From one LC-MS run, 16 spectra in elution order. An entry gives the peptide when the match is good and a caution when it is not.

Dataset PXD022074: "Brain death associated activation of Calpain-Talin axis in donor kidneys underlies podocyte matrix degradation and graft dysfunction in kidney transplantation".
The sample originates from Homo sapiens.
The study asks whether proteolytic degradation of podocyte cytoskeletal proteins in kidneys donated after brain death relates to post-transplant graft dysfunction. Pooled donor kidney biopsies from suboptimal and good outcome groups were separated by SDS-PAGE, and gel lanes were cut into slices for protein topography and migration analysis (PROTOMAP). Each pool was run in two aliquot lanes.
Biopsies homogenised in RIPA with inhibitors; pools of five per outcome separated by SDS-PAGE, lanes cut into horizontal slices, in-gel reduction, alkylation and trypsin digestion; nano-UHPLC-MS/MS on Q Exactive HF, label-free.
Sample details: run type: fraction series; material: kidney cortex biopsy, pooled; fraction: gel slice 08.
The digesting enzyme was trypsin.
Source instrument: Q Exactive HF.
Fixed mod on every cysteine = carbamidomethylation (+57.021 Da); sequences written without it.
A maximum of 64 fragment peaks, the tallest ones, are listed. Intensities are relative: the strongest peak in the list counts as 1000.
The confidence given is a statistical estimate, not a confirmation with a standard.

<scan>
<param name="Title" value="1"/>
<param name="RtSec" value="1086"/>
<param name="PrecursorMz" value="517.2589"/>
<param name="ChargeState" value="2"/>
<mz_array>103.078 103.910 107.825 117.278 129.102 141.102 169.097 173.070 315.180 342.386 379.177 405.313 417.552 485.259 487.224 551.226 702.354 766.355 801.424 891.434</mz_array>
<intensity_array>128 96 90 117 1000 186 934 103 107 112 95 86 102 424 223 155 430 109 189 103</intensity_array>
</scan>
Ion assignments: y3 +GM[Oxidation]R at 379.177, y5 +GD at 551.226, y7 +SK at 766.355, b2 +PA at 169.097, y3-CH4SO at 315.180, y5-CH4SO at 487.224, y7-CH4SO at 702.354, y8-CH4SO at 801.424, a2 at 141.102, p-CH4SO++ at 485.259
Rank 1: PAVSKGDGM[Oxidation]R
Probability correct: 90%
Next best: -
Chemical formula: C41H72N14O15S
Calculated monoisotopic mass: 1032.5022 Da

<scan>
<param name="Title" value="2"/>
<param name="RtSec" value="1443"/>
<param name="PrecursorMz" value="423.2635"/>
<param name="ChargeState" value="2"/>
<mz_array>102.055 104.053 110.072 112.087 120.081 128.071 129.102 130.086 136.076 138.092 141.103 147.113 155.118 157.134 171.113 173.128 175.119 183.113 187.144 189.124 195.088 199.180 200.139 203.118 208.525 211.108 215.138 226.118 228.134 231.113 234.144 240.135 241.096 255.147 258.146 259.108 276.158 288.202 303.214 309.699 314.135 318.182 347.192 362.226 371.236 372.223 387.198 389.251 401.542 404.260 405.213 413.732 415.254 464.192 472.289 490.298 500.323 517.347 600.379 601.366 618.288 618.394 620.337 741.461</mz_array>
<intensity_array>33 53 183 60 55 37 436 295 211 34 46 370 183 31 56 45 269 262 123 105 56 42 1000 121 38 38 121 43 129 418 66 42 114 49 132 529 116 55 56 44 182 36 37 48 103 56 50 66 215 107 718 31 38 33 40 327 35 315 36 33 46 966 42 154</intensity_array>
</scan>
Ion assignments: y1 +K at 147.113, y2 +R at 303.214, y3 +T at 404.260, y4 +L at 517.347, y5 +T at 618.394, y5++ at 309.699, b2 +NL at 228.134, y1-H2O at 129.102, y1-NH3 at 130.086, y4-NH3 at 500.323, y5-H2O at 600.379, y5-NH3 at 601.366, b2-NH3 at 211.108, a2 at 200.139, int(TLTR) at 472.289, immonium R-NH3 at 112.087
Rank 1: NLTLTRK
Probability correct: 95%
Next best: -
Chemical formula: C36H68N12O11
Calculated monoisotopic mass: 844.5131 Da

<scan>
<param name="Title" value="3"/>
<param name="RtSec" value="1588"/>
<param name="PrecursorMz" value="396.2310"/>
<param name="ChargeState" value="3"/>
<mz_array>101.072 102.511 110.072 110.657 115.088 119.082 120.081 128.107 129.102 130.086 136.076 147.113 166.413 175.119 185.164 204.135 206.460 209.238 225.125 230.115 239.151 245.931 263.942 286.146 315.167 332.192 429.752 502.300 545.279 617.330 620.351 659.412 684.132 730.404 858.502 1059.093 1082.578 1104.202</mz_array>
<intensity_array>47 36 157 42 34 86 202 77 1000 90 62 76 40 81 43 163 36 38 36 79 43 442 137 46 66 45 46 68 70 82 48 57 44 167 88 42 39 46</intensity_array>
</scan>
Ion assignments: y1 +K at 147.113, y2 +G at 204.135, y3 +Q at 332.192, y5 +GL at 502.300, y6 +D at 617.330, y7 +L at 730.404, y8 +K at 858.502, y8++ at 429.752, y1-H2O at 129.102, y1-NH3 at 130.086, y3-NH3 at 315.167, immonium Q at 101.072
Rank 1: VTQKLDGLQGK
Probability correct: 99%
Next best: -
Chemical formula: C51H91N15O17
Calculated monoisotopic mass: 1185.6717 Da

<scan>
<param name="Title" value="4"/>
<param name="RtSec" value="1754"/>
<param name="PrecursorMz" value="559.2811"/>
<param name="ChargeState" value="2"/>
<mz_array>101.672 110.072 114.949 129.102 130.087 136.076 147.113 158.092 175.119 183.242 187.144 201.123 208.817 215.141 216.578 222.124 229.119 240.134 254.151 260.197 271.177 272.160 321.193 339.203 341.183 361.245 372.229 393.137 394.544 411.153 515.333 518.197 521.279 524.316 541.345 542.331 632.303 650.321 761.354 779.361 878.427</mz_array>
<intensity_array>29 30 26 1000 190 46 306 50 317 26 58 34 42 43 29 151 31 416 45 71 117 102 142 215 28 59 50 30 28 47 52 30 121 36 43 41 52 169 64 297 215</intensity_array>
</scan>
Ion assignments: y1 +K at 147.113, y2 +L at 260.197, y3 +T at 361.245, y4 +C at 521.279, y5 +E at 650.321, y6 +E at 779.361, y7 +V at 878.427, b2 +[Gln->pyro-Glu]-QK at 240.134, b3 +V at 339.203, y1-H2O at 129.102, y1-NH3 at 130.087, y5-H2O at 632.303, y6-H2O at 761.354, b2-H2O at 222.124, b3-H2O at 321.193, int(TL-CO) at 187.144, int(VE-CO) at 201.123, int(TL) at 215.141, int(VE) at 229.119
Rank 1: [Gln->pyro-Glu]-QKVEECTLK
Probability correct: 99%
Next best: -
Chemical formula: C47H80N12O17S
Calculated monoisotopic mass: 1116.5485 Da

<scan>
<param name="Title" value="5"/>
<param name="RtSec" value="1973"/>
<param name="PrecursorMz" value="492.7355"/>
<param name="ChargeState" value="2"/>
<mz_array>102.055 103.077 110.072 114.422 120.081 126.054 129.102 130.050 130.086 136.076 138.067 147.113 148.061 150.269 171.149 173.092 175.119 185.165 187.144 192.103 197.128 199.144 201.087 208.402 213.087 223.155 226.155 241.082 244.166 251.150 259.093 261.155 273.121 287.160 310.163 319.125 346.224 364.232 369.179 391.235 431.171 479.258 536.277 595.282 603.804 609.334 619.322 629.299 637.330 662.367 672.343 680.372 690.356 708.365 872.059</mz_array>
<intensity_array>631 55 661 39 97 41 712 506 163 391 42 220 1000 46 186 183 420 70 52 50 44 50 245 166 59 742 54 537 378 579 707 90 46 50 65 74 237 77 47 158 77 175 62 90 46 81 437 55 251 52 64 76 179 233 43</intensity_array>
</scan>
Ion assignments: y1 +E at 148.061, b2 +HI at 251.150, b3 +L at 364.232, b4 +D at 479.258, b5 +G at 536.277, b6 +T at 637.330, b7 +A at 708.365, y1-H2O at 130.050, y2-H2O at 259.093, y4-H2O at 431.171, b3-H2O at 346.224, b6-H2O at 619.322, b6-H2O++ at 310.163, b7-H2O at 690.356, a2 at 223.155, a6 at 609.334, a7 at 680.372, int(TA) at 173.092, int(AE) at 201.087, immonium E at 102.055, immonium H at 110.072
Rank 1: HILDGTAEE
Probability correct: 99%
Next best: -
Chemical formula: C41H65N11O17
Calculated monoisotopic mass: 983.4560 Da

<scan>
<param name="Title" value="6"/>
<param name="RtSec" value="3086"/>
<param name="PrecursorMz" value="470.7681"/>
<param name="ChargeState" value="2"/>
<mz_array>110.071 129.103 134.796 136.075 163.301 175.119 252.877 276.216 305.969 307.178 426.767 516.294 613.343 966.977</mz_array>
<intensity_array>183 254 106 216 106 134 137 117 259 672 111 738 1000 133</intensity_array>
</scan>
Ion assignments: y1 +R at 175.119, y4 +PLM at 516.294, y5 +P at 613.343, y5++ at 307.178
Rank 1: VDIPPLMR
Probability correct: 90%
Next best: -
Chemical formula: C42H73N11O11S
Calculated monoisotopic mass: 939.5212 Da

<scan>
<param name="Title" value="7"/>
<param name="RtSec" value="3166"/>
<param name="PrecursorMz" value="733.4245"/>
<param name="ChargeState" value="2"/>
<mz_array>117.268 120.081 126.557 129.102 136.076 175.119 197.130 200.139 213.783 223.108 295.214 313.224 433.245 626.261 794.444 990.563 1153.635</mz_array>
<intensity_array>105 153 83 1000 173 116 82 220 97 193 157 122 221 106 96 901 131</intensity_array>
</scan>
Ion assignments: y7 at 794.444, y9 +PV at 990.563, y10 +Y at 1153.635, b2 +AK at 200.139, b3 +L at 313.224, y1-H2O at 129.102, b3-H2O at 295.214, int(PV) at 197.130, immonium F at 120.081, immonium Y at 136.076
Rank 1: AKLYPVASLFTQK
Probability correct: 90%
Next best: -
Chemical formula: C70H112N16O18
Calculated monoisotopic mass: 1464.8341 Da

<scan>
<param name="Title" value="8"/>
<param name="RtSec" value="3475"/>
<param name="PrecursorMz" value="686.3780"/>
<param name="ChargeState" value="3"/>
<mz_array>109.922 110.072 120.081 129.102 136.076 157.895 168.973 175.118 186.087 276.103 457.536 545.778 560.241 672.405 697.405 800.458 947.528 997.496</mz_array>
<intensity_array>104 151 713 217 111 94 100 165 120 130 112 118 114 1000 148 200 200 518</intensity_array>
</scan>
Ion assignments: y1 +R at 175.118, y6 at 672.405, y7 +Q at 800.458, y8 +F at 947.528, b6 at 697.405, b9 +NAD at 997.496, int(NA) at 186.087, immonium F at 120.081
Rank 1: QRELGLNADLFQPTSLVR
Probability correct: 90%
Next best: -
Chemical formula: C90H149N27O28
Calculated monoisotopic mass: 2056.1065 Da

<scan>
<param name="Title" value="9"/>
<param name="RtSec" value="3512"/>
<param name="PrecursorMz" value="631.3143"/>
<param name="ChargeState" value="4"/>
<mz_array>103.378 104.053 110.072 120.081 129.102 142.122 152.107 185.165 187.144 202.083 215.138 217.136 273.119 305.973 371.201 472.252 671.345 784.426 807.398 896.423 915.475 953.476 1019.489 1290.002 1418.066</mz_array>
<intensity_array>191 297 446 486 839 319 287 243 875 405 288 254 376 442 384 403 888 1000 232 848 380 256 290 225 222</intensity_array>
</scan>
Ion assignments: y3 +HSK at 371.201, y4 +T at 472.252, y6 +AQ at 671.345, y7 +L at 784.426, y8 +M at 915.475, y15++ at 896.423, b2 +IT at 215.138, y1-H2O at 129.102, a2 at 187.144, int(SN) at 202.083, int(SNA) at 273.119, immonium M at 104.053, immonium H at 110.072, immonium F at 120.081
Rank 1: ITSNAMINACRDFLMLAQTHSK
Probability correct: 90%
Next best: -
Chemical formula: C106H176N32O33S3
Calculated monoisotopic mass: 2521.2240 Da

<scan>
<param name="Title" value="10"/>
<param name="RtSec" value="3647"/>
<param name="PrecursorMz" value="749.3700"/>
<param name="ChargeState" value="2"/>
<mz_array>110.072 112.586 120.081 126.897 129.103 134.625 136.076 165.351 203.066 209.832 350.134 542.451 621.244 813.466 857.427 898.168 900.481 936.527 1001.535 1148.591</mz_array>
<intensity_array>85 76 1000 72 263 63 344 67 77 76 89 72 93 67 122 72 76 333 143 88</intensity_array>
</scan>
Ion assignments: y6 at 813.466, y7 +S at 900.481, y8 +T at 1001.535, y9 +F at 1148.591, b2 +SD at 203.066, b3 +F at 350.134, y1-H2O at 129.103, immonium F at 120.081, immonium Y at 136.076
Rank 1: SDFFTSFYDKLK
Probability correct: 90%
Next best: -
Chemical formula: C72H100N14O21
Calculated monoisotopic mass: 1496.7187 Da

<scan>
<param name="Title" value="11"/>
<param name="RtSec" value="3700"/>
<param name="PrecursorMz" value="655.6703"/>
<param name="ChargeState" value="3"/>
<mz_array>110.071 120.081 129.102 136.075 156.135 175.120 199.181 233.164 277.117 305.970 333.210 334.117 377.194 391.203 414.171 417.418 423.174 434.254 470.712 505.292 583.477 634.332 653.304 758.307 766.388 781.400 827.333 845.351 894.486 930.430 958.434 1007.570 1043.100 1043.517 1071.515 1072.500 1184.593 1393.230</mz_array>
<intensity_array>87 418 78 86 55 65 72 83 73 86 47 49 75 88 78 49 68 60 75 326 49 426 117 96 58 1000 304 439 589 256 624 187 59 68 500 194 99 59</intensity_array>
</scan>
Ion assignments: y3 +MRK at 434.254, y4 +A at 505.292, y5 +E at 634.332, y6 +F at 781.400, y6++ at 391.203, y7 +L at 894.486, y8 +L at 1007.570, b6 at 758.307, b7 +S at 845.351, b7++ at 423.174, b8 +L at 958.434, b9 +L at 1071.515, b10 +L at 1184.593, b13++ +FEA at 766.388, y1-H2O at 129.102, b7-H2O at 827.333, b7-H2O++ at 414.171, b8-H2O++ at 470.712, a8 at 930.430, a9 at 1043.517, int(FE) at 277.117, immonium F at 120.081
Rank 1: DRPMEESLLLFEAMRK
Probability correct: 99%
Next best: -
Chemical formula: C85H141N23O26S2
Calculated monoisotopic mass: 1963.9860 Da

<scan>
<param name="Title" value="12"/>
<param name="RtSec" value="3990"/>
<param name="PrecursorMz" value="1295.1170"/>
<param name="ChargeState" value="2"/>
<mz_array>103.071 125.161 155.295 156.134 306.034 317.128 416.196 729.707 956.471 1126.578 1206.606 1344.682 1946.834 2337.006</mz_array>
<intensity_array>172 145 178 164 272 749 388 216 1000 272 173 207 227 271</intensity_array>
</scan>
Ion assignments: y9 at 956.471, y11 +GL at 1126.578, y13 +AF at 1344.682, b3 +GMQ at 317.128, b4 +V at 416.196
Rank 1: GMQVINPM[Oxidation]GWDAFGLPAENAAVER
Probability correct: 60%
Next best: -

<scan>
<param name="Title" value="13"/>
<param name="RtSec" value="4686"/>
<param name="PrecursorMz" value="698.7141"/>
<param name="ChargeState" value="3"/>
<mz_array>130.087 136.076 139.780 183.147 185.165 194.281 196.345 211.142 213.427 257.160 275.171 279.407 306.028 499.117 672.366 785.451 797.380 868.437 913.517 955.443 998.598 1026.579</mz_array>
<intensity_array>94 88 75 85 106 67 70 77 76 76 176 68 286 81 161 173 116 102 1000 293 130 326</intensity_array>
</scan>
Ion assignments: y2 +QK at 275.171, y6 at 797.380, y7 +A at 868.437, y8 +S at 955.443, b6 at 672.366, b7 +L at 785.451, b9 +AG at 913.517, b10 +L at 1026.579, y1-NH3 at 130.087, y2-H2O at 257.160, a10 at 998.598, immonium Y at 136.076
Rank 1: RSIVSELAGLLSAMEYVQK
Probability correct: 90%
Next best: -
Chemical formula: C92H156N24O29S
Calculated monoisotopic mass: 2093.1191 Da

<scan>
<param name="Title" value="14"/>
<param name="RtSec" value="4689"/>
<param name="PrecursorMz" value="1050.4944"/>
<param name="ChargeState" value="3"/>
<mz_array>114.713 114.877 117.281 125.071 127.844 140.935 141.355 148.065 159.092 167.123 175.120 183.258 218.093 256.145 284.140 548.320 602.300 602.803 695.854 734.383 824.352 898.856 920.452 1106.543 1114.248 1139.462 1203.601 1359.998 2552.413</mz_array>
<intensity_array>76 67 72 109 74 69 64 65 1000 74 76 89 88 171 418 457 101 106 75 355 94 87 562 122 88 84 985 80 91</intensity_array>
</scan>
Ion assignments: y1 +R at 175.120, y4 +PIY at 548.320, y6 +GE at 734.383, y7 +W at 920.452, y8 +W at 1106.543, y9 +P at 1203.601, y9++ at 602.300, b14++ at 824.352, int(WP-CO) at 256.145, int(WP) at 284.140, immonium W at 159.092, y9++ M+1 at 602.803
Rank 1: LTM[Oxidation]FILDDHDSDLDLWPWWGEPIYR
Probability correct: 90%
Next best: -
Chemical formula: C148H205N33O42S
Calculated monoisotopic mass: 3148.4641 Da

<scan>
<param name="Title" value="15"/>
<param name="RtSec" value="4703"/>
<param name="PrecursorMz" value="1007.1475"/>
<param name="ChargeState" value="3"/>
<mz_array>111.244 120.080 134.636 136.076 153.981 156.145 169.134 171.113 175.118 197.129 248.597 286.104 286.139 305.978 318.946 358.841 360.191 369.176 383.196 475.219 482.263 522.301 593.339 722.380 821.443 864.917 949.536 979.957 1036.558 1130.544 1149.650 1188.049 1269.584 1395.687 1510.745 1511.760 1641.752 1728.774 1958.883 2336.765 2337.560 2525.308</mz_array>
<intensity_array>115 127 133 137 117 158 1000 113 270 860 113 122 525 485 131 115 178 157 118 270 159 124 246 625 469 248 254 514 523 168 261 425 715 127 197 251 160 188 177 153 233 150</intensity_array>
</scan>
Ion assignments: y1 +R at 175.118, y4 +AYL at 522.301, y5 +A at 593.339, y6 +E at 722.380, y7 +V at 821.443, y8 +K at 949.536, y9 +S at 1036.558, y10 +L at 1149.650, y13 +DDM at 1510.745, y15++ +SM at 864.917, y17 +TE at 1958.883, y17++ at 979.957, y20++ +STI at 1130.544, y21++ +D at 1188.049, y22++ +Y at 1269.584, b2 +LG at 171.113, b3 +D at 286.139, b4 +P at 383.196, b5 +V at 482.263, int(PV-CO) at 169.134, int(PV) at 197.129, int(PVY) at 360.191, int(GDPV) at 369.176, int(DPVY) at 475.219, immonium Y at 136.076, y13 M+1 at 1511.760
Rank 1: LGDPVYDSTITESMDDMLSKVEAAYLR
Probability correct: 99%
Next best: -
Chemical formula: C130H207N31O47S2
Calculated monoisotopic mass: 3018.4202 Da

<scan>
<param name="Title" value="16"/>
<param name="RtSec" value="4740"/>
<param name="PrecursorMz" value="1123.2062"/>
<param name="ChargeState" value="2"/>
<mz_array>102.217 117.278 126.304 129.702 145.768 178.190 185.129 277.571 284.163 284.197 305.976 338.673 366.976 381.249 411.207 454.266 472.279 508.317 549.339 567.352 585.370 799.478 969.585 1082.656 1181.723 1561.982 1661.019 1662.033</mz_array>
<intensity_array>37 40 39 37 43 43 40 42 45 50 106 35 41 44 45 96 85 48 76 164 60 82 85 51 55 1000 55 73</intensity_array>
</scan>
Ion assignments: y9 at 799.478, y11 +AV at 969.585, y12 +L at 1082.656, y13 +V at 1181.723, y17 at 1561.982, b2 +AL at 185.129, b3 +V at 284.197, b5 +ST at 472.279, b6 +L at 585.370, b5-H2O at 454.266, b6-H2O at 567.352, int(PLGL) at 381.249
Rank 1: ALVSTLVPLGLVLAVGAVAVGVAR
Probability correct: 90%
Next best: -
Chemical formula: C104H185N27O27
Calculated monoisotopic mass: 2244.3933 Da